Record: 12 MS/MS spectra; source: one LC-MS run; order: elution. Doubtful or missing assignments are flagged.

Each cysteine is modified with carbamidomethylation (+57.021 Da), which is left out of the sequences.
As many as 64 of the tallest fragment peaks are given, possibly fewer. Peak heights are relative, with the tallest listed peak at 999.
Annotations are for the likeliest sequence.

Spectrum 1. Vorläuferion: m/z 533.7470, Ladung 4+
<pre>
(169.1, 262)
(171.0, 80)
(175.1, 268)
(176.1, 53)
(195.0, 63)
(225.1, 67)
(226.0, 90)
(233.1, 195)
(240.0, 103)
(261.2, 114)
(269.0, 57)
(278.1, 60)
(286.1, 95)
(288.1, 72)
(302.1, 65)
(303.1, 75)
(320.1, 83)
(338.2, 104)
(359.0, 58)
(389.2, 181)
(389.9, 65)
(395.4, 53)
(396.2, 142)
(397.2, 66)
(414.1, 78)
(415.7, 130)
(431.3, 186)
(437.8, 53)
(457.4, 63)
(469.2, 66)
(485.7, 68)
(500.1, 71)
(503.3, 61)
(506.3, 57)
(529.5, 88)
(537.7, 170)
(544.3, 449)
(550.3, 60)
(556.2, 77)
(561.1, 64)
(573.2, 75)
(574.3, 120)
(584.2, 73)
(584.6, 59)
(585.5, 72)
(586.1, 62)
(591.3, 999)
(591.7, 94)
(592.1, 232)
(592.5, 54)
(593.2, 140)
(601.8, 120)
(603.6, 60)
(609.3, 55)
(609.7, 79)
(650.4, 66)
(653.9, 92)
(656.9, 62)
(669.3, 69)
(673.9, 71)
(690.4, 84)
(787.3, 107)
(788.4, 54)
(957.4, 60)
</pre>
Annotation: 286.1: b5, 389.2: y5, 415.7: y11 2+, 485.7: b13 2+, 503.3: y7, 529.5: b14 2+, 556.2: b8, 609.3: y15 2+, 653.9: y24 3+
Putative peptide: GGGGGGRGGGGWGSWGGGRGGGGGAGK with an M+2 precursor, medium, 75%

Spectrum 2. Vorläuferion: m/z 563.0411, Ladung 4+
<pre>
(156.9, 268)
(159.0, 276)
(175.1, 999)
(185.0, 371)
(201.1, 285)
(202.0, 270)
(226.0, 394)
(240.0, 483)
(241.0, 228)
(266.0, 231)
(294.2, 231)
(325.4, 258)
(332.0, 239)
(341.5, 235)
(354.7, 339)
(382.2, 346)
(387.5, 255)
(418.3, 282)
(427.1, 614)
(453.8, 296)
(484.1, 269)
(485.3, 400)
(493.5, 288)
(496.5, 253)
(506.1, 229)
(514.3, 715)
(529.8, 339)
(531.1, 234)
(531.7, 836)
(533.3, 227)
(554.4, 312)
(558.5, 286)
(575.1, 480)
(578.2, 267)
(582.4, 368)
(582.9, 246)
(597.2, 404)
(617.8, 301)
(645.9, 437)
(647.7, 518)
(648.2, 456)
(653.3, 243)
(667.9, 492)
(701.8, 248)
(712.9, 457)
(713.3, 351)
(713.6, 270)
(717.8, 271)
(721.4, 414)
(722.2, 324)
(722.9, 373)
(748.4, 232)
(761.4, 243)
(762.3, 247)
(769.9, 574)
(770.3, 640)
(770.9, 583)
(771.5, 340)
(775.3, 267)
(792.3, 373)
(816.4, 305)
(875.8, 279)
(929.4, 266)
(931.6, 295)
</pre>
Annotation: 175.1: y1, 382.2: b4, 558.5: prec-H2O 4+, 582.4: y9 2+, 647.7: y10 2+, 653.3: b12-H2O 2+, 721.4: y11 2+, 770.3: y12 2+
Putative peptide: VPQGVQTPFMTHQEHSIRR with an M+1 precursor, high, 99%

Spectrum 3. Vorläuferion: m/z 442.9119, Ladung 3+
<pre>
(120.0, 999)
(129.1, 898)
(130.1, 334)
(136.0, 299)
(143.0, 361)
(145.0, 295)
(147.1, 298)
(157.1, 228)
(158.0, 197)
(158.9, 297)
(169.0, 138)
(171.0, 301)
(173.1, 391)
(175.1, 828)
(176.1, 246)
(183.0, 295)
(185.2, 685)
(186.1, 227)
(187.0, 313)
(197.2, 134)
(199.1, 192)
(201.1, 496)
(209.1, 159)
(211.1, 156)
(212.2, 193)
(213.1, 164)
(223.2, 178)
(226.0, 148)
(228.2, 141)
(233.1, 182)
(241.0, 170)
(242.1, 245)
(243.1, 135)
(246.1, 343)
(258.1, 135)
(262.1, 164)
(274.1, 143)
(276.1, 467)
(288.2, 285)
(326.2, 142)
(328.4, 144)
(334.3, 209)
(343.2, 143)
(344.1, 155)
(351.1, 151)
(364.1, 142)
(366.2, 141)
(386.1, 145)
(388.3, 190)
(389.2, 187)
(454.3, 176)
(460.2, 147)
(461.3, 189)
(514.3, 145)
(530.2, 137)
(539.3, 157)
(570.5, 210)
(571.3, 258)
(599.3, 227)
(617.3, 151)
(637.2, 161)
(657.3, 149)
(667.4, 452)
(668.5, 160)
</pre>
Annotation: 120.0: imm F, 157.1: y1-H2O or b3 2+, 175.1: y1, 242.1: b2, 258.1: b5 2+ or y2-H2O, 276.1: y2, 599.3: y11 2+
Putative peptide: KLASDAGIFFTR with an M+1 precursor, very low, 35%

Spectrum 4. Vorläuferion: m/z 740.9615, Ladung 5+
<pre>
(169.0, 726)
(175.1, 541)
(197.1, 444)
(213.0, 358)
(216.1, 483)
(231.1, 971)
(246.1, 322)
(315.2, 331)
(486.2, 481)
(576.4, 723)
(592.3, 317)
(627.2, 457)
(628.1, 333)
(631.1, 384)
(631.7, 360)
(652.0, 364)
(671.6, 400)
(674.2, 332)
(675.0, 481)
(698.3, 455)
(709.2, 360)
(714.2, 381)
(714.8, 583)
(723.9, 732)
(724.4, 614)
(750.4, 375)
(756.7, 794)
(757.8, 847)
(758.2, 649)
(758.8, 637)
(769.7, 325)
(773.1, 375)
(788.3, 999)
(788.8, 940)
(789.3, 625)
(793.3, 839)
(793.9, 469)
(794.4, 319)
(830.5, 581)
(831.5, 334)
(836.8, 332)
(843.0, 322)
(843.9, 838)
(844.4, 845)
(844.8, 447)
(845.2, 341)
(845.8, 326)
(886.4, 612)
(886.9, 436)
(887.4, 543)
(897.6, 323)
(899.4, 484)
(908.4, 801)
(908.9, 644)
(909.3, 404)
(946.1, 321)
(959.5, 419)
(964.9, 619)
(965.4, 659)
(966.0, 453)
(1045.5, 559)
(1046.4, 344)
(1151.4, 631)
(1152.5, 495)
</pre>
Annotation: 175.1: y1, 216.1: b2, 315.2: b3, 486.2: y4, 908.4: y17 2+, 965.4: y18 2+, 1045.5: y9, 1046.4: y9 13C
Putative peptide: SKVEDKPFEETGVEPVLETASSSAHSTQKDSSHR with an M+1 precursor, high, 98%

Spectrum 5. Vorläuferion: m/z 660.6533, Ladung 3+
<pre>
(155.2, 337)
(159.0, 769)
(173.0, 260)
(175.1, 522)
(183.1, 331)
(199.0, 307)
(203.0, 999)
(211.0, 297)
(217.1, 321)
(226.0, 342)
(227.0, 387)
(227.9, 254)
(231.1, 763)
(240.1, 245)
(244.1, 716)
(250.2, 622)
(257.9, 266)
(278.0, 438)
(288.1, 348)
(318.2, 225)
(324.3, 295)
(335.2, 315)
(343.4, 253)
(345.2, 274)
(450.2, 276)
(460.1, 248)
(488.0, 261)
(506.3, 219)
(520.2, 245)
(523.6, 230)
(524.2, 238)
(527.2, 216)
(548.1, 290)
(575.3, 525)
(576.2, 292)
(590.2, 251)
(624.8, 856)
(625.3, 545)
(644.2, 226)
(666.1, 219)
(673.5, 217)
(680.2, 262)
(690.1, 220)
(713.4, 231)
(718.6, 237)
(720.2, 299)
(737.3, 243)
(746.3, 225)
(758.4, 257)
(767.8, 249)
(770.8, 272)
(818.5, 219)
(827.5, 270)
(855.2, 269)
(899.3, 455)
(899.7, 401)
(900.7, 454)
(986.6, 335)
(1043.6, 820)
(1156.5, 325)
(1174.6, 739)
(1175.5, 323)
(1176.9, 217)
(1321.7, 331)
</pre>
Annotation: 203.0: a2 or y3 2+, 231.1: b2, 318.2: b3, 590.2: y5, 718.6: y13 2+, 818.5: y7, 1174.6: y11, 1175.5: y11 13C, 1321.7: y12
Putative peptide: VMSPENFPTASVEGKEEK with an M+1 precursor, fairly high, 90%

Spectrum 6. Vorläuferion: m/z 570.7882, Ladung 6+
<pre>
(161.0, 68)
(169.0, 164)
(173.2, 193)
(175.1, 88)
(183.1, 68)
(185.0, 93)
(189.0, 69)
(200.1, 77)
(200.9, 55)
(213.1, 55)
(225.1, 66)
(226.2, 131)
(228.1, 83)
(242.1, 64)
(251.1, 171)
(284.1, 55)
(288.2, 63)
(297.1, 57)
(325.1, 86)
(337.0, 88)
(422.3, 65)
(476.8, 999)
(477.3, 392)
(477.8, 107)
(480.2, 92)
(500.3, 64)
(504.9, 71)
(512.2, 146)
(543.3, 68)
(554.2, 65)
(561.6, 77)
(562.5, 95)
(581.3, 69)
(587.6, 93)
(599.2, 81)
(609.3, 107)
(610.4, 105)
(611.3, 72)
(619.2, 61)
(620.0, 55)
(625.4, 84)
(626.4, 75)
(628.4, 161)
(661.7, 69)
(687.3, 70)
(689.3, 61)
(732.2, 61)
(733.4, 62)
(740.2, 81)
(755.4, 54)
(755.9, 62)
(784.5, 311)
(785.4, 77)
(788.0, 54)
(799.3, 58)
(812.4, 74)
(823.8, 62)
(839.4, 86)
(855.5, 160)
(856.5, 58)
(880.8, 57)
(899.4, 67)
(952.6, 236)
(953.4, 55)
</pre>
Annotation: 200.1: a3, 228.1: b3, 480.2: y4, 609.3: y5, 625.4: b6, 740.2: y6
Putative peptide: LGGLHFPKEQPQQTVIADHSLSASHMETTMK with an M+1 precursor, fairly high, 90%

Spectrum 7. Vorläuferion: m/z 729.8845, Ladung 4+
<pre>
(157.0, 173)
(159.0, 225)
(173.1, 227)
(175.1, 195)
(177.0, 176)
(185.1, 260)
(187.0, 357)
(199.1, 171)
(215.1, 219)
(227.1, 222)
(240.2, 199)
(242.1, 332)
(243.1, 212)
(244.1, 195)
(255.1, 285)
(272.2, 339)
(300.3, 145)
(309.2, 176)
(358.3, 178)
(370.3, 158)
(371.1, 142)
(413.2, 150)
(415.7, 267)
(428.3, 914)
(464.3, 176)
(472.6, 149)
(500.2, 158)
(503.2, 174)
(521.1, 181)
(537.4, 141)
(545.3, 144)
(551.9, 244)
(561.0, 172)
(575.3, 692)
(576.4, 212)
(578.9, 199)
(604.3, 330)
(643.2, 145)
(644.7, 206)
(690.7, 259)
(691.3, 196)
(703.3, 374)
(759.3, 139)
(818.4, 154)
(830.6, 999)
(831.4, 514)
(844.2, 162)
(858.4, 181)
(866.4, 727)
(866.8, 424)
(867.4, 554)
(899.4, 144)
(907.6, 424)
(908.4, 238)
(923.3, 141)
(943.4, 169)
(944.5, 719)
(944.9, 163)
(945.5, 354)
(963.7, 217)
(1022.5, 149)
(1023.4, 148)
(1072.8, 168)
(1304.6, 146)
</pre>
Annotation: no assignments
Putative peptide: unassigned

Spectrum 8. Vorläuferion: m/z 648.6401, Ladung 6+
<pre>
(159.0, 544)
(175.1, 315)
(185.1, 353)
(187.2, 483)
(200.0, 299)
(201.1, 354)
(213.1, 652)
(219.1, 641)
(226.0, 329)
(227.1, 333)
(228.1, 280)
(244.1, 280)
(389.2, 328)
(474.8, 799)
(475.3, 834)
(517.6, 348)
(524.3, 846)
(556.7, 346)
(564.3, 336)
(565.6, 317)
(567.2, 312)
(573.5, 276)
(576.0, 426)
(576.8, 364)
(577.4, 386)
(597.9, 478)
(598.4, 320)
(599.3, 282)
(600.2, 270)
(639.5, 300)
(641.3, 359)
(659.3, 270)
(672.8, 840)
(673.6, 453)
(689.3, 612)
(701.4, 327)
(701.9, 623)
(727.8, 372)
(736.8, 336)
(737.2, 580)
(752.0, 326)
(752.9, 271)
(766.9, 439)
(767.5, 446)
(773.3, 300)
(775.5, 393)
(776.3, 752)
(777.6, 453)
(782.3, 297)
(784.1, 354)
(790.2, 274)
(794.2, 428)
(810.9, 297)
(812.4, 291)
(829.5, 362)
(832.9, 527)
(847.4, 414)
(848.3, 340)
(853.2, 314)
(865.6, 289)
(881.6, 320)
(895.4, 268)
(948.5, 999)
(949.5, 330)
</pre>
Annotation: 159.0: imm W, 175.1: y1, 244.1: b2, 389.2: y3, 659.3: b5-H2O, 672.8: b12 2+, 689.3: y6, 736.8: b13 2+, 776.3: y7, 847.4: y8, 948.5: y9, 949.5: y9 13C
Putative peptide: ENNYRGHGDSVDQLCWHPSNPDLFVTASGDKTIR with an M+1 precursor, fairly high, 90%

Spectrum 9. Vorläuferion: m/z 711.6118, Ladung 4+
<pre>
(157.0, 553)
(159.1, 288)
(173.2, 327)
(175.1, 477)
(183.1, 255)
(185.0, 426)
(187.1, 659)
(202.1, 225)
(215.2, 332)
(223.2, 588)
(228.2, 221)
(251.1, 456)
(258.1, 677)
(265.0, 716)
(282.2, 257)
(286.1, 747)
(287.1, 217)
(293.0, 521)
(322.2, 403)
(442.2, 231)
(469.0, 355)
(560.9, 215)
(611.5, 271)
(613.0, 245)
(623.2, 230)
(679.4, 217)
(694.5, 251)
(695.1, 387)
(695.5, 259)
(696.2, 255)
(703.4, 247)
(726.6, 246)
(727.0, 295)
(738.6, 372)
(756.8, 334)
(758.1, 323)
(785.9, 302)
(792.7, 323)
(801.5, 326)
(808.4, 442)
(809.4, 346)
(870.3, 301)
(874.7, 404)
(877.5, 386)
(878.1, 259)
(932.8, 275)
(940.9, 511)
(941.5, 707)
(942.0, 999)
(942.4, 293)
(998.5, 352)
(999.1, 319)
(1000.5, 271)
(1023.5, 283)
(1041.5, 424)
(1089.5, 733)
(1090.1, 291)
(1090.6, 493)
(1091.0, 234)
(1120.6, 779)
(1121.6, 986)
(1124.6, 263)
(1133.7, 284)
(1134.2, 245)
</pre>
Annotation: 159.1: imm W, 175.1: y1, 258.1: a2, 286.1: b2, 560.9: y9 2+, 679.4: b18 3+, 694.5: y18 3+, 727.0: y19 3+, 756.8: y12 2+, 808.4: y6, 940.9: y16 2+, 1023.5: y8, 1041.5: y18 2+, 1089.5: y19 2+, 1120.6: y9
Putative peptide: VWYESPSLGSHSTYKPSKLEFLMR with an M+1 precursor, fairly high, 90%

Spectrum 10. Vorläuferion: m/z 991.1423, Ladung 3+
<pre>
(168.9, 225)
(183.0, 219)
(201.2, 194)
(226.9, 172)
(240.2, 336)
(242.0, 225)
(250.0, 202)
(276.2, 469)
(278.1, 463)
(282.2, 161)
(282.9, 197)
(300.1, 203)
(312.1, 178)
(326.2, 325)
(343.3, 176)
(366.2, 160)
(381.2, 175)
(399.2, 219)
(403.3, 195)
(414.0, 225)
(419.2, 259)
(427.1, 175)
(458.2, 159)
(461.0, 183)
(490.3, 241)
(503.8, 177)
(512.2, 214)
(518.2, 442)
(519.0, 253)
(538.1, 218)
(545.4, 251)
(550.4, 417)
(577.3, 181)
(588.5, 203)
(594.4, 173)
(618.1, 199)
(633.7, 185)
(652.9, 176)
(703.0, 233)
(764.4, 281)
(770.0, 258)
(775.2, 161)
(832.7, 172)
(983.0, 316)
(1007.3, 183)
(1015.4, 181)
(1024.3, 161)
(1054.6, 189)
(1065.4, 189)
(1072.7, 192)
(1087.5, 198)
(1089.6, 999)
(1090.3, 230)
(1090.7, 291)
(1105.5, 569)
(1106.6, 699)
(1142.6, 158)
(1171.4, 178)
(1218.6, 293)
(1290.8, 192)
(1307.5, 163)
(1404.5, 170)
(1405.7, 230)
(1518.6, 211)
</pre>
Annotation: 282.2: a3, 381.2: b4, 403.3: y3, 490.3: a5, 518.2: b5, 545.4: y9 2+, 550.4: y4, 703.0: b13 2+, 764.4: y6, 1089.6: y9, 1105.5: b10, 1218.6: y10, 1518.6: b14
Putative peptide: VPLAHPEDMDPSDNYAEPIDTIFKQK with an M+1 precursor, medium, 80% or VPLAHPEDMDPSDN(deam)YAEPIDTIFKQK, very low, 10%

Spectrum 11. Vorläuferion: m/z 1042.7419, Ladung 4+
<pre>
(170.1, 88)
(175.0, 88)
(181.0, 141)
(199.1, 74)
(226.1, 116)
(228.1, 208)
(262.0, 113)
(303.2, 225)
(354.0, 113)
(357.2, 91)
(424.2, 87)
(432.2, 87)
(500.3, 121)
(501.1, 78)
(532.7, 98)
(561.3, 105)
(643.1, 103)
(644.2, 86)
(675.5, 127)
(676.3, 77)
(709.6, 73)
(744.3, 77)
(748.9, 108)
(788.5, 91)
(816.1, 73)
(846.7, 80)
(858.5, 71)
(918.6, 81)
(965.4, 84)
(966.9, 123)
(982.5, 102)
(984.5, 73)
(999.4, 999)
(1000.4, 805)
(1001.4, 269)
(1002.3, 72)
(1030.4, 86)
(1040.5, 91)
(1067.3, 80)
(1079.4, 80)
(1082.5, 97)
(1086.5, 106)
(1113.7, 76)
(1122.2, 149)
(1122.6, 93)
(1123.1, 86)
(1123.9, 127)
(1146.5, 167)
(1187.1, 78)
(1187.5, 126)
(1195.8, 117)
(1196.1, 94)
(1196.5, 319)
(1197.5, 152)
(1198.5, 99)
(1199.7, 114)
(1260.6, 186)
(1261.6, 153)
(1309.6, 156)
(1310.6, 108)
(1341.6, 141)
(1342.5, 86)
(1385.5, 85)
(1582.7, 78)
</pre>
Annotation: 228.1: b2, 303.2: y2, 357.2: b3, 432.2: y3, 500.3: y8 2+, 561.3: y4, 744.3: y12 2+, 788.5: y6, 965.4: b17 2+, 982.5: y8-NH3, 999.4: y8, 1000.4: y8 13C, 1086.5: b19 2+, 1122.2: b20 2+, 1146.5: y9, 1195.8: b21 2+, 1199.7: y30 3+, 1260.6: y10, 1261.6: y10 13C, 1341.6: b23 2+
Putative peptide: LNESQAPKADNN(deam)FNKEQQNAFYEILNM(ox)PNLNEEQR, very low, 20% or LNESQAPKADN(deam)NFNKEQQNAFYEILNM(ox)PNLNEEQR, very low, 20% or LNESQAPKADNNFN(deam)KEQQNAFYEILNM(ox)PNLNEEQR, very low, 20% or LNESQ(deam)APKADNNFNKEQQNAFYEILNM(ox)PNLNEEQR, very low, 10%

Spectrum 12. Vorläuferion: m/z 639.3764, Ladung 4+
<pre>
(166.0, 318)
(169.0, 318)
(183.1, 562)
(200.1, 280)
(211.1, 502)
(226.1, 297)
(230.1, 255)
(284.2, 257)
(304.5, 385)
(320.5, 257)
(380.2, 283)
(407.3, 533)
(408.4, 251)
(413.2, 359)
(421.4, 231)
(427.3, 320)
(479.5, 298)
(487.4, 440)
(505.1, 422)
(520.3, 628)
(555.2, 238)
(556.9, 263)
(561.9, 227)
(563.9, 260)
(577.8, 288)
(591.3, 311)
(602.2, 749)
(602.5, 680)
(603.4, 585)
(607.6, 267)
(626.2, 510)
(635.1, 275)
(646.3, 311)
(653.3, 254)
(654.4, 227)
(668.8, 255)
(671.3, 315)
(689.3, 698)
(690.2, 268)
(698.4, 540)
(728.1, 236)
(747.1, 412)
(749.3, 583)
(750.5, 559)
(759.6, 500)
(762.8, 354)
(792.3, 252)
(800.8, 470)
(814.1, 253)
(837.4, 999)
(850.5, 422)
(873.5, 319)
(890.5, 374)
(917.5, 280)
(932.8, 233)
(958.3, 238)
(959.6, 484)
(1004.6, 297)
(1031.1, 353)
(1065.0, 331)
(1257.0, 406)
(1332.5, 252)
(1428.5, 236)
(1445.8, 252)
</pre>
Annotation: 169.0: b2, 380.2: b8 2+, 505.1: y5, 602.2: y6, 646.3: b7, 653.3: b13-H2O 2+, 689.3: y7, 690.2: y7 13C, 698.4: b14 2+, 728.1: y14-H2O 2+, 759.6: b8, 800.8: y15 2+, 1004.6: y19 2+
Putative peptide: APAPPLVLPPKELALPLFSPATASR with an M+1 precursor, fairly high, 90%

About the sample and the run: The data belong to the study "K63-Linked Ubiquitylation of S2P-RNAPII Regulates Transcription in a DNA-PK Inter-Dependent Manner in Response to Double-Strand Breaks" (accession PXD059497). organism=Homo sapiens. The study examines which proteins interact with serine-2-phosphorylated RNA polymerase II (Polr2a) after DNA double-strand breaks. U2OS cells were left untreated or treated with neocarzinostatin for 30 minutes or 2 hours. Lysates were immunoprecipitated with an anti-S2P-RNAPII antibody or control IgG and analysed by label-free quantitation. Sample details: strain: U2OS; material: cell lysate immunoprecipitate; treatment: neocarzinostatin; time: 2 h; antibody: control IgG; extract: immunoprecipitation, on-bead digestion. The protease here was trypsin. The spectra come from Orbitrap Fusion Lumos, and fragmentation was by HCD. Fragment tolerance: 0.5 m/z.